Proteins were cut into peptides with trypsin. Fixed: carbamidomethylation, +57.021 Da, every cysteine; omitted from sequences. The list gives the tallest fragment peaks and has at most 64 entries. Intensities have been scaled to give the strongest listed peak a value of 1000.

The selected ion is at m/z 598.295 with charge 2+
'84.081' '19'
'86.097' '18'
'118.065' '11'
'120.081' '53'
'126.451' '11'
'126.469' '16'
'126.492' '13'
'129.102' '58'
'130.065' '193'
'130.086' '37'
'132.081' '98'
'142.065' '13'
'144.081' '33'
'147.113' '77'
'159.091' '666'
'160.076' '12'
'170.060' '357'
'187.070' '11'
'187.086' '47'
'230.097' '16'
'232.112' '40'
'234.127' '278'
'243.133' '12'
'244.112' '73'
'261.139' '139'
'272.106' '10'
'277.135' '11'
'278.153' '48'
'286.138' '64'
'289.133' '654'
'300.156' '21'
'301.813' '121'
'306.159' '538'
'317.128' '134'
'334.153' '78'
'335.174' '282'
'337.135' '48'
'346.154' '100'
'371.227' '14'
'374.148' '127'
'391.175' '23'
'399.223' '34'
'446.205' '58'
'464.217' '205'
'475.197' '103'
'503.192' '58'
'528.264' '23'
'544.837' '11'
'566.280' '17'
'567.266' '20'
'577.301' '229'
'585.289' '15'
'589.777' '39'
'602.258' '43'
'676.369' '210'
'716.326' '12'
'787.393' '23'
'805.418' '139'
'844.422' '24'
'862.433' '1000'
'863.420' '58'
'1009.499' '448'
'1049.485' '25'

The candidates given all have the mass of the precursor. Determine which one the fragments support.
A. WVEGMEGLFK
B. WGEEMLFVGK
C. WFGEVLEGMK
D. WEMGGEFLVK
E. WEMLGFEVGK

C, peptide WFGEVLEGMK. Matched b and y ion counts: 3 for A, 4 for B, 11 for C, 3 for D and 3 for E.

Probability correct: 0.99
Explained peaks:
* 862.433 = y8
* 159.091 = imm. W
* 306.159 = a2
* 1009.499 = y9
* 335.174 = y3
* 577.301 = y5
* 676.369 = y6
* 464.217 = y4
* 805.418 = y7
* 334.153 = b2
* 147.113 = y1
* 286.138 = internal-GEV
* 129.102 = y1-H2O
* 446.205 = y4-H2O
* 120.081 = imm. F
* 278.153 = y2
* 589.777 = precursor-NH3++
* 130.086 = y1-NH3
* 399.223 = internal-GEVL
* 844.422 = y8-H2O
* 391.175 = b3
* 787.393 = y7-H2O
* 300.156 = internal-LEG
* 84.081 = imm. K-NH3
* 86.097 = imm. L/I
* 243.133 = internal-LE
* 187.070 = internal-GE